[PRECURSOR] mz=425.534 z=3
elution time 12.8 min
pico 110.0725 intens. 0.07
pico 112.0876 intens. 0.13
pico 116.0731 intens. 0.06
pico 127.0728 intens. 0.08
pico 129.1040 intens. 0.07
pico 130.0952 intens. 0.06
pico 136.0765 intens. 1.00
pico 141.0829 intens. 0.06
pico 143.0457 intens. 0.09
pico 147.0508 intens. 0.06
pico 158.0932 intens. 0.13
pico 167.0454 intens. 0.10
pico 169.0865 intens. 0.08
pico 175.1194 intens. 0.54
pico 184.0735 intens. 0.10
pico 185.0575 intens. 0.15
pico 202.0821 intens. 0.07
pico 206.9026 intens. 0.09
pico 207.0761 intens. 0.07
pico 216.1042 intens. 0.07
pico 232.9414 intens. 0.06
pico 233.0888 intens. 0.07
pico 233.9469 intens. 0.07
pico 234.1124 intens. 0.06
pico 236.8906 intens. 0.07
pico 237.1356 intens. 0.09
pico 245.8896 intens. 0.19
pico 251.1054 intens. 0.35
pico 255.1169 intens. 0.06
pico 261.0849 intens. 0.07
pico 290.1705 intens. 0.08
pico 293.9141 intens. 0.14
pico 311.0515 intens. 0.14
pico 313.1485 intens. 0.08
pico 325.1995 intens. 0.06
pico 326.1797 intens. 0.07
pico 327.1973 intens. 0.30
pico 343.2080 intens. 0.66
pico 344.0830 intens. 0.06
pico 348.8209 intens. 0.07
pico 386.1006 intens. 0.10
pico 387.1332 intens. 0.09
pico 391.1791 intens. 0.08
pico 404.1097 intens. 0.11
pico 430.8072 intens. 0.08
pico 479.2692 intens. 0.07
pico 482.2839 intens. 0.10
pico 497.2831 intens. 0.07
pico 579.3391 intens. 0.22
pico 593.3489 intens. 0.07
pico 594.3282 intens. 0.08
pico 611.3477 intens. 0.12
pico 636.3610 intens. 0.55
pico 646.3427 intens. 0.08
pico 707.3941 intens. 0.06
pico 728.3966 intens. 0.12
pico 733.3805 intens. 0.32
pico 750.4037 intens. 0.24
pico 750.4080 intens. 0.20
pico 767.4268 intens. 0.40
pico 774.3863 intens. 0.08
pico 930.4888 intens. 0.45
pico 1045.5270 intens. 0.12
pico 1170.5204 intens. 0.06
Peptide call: NDDYNGPRPAR 99%
PTMs: none
Molecular formula: C52H79N19O19
Monoisotopic mass: 1273.5800 Da
Share of listed intensity explained: 53%
Bond coverage: 6 of 10
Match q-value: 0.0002
Source protein: ABC-type transporter, periplasmic component (Cgl2652, Q8NMC6)
Location: 230-240
Marked peaks: imm(R-17) 112.0876; imm(Y) 136.0765; y1-17 158.0932; y1 175.1194; a2 202.0821; y5-17^2+ 290.1705; y3-18 325.1995; y3-17 326.1797; y6^2+ 327.1973; y3 343.2080; y4-17 482.2839; y5-17 579.3391; y6-17 636.3610; y7-17 750.4037; y7 767.4268; y8 930.4888; y9 1045.5270

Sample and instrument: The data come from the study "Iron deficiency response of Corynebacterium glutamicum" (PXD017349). The sample was prepared from Corynebacterium glutamicum ATCC 13032. The study examines how the soil bacterium Corynebacterium glutamicum adjusts its proteome to iron limitation during growth in glucose minimal medium. Wild-type cells were grown with regular (36 µM) or low (1 µM) iron in biological triplicates, with technical replicates, and harvested in late exponential phase. They were analysed by shotgun nanoLC-MS/MS and SWATH-MS quantification. The sample: strain: ATCC 13032; genotype: wild type; material: cells; medium: glucose minimal medium; time: late exponential phase; treatment: regular iron; dose: 36 µM iron. Digest: trypsin. Data acquired on TripleTOF 6600.